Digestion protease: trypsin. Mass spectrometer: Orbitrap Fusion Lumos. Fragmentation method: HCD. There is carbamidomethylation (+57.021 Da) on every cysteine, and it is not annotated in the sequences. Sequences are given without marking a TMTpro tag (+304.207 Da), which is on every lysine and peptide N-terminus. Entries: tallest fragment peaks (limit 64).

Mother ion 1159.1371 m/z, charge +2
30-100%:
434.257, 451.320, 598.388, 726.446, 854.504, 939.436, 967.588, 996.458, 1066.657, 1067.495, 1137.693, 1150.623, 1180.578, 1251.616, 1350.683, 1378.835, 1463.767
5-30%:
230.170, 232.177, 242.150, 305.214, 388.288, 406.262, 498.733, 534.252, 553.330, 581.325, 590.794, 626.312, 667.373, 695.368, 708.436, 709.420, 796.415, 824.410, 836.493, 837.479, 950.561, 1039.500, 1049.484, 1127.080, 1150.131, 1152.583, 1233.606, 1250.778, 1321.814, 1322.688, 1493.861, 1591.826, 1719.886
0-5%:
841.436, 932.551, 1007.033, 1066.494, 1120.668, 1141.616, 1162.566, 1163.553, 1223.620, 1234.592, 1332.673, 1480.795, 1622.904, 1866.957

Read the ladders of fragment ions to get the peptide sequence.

The 2+ precursor ion, m/z 1159.1371, has neutral mass 2316.260 Da.

y series, read from the C-terminus, beginning at water plus a proton (19.018):
y1 451.320: +432.302 = K(+304.21)
y2 598.388: +147.068 = F
y3 726.446: +128.058 = Q
y4 854.504: +128.058 = Q
y5 967.588: +113.084 = L/I
y6 1066.657: +99.069 = V
y7 1137.693: +71.036 = A
y8 1250.778: +113.085 = L/I
y9 1321.814: +71.036 = A
y10 1378.835: +57.021 = G
y11 1493.861: +115.026 = D
y12 1622.904: +129.043 = E
From the final y ion to the whole peptide (MH+): 694.36 = residues not identified by this step

b ions: N-terminus first, starting mass one proton (1.007):
b1 434.257: +433.250 = E with the terminal +304.21
b2 581.325: +147.068 = F
b3 695.368: +114.043 = N
b4 824.410: +129.042 = E
b5 939.436: +115.026 = D
b6 996.458: +57.022 = G
b7 1067.495: +71.037 = A
b8 1180.578: +113.083 = L/I
b9 1251.616: +71.038 = A
b10 1350.683: +99.067 = V
b11 1463.767: +113.084 = L/I
b12 1591.826: +128.059 = Q
b13 1719.886: +128.060 = Q
b14 1866.957: +147.071 = F
Final b -> MH+ less water: 432.30 = K(+304.21)

The match is EFNEDGALAVLQQFK (calculated mass 2316.261 Da). These steps cannot tell L from I.

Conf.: 0.99
Fragment assignments: {"b5+": 939.436, "b9+": 1251.616, "y5+": 967.588, "b7+": 1067.495, "y1+": 451.320, "b8+": 1180.578, "y2+": 598.388, "b10+": 1350.683, "b1+": 434.257, "y3+": 726.446, "y4+": 854.504, "y7+": 1137.693, "y6+": 1066.657, "y10+": 1378.835, "prec-NH3++": 1150.623, "b6+": 996.458, "b11+": 1463.767, "b4+": 824.410, "b3+": 695.368, "y4-NH3+": 837.479, "b2+": 581.325, "tag ion": 305.214, "y8+": 1250.778, "a7+": 1039.500, "prec-H2O++": 1150.131, "y3-NH3+": 709.420, "b12+": 1591.826, "a1+": 406.262, "a4+": 796.415, "y11+": 1493.861, "a8+": 1152.583, "y4-H2O+": 836.493, "b13+": 1719.886, "a2+": 553.330, "y3-H2O+": 708.436, "b9-H2O+": 1233.606, "y9+": 1321.814, "y5-NH3+": 950.561, "b7-H2O+": 1049.484, "a10+": 1322.688, "a3+": 667.373, "internal-LQ": 242.150, "b8-H2O+": 1162.566, "b10-H2O+": 1332.673, "b9-NH3+": 1234.592, "y12+": 1622.904, "y7-NH3+": 1120.668, "a9+": 1223.620, "b8-NH3+": 1163.553, "b14+": 1866.957}